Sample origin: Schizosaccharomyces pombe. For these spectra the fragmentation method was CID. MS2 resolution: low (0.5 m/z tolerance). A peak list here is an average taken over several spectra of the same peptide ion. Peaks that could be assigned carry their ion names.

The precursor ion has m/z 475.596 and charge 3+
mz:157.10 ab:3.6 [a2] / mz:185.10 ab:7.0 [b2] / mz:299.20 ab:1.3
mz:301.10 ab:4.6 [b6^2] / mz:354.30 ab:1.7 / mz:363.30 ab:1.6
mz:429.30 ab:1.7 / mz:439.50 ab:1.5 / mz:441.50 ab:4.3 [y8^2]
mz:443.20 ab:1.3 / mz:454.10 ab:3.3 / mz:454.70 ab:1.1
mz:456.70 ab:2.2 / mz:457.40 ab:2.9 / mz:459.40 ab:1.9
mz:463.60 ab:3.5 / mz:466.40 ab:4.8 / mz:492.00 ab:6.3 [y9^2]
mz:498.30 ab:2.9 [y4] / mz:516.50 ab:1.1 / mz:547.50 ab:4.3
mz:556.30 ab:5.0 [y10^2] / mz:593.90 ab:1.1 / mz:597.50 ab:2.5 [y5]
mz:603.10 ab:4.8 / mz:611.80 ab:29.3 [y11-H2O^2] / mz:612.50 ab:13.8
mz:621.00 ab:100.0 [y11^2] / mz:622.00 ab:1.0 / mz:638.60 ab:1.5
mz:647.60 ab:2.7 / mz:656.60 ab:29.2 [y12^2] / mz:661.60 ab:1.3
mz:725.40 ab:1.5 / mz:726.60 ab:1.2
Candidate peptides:
  LAEETGVQVHTLK (confidence 99%)
Modifications: none; Chemical formula: C62H105N17O21; Source protein: Uncharacterized oxidoreductase C1739.08c (SPCC1739.08c, O74470); Residues: 64-76; Protein's organism: Schizosaccharomyces pombe; Residues whose order the peaks leave open: V7-Q8, H10-K13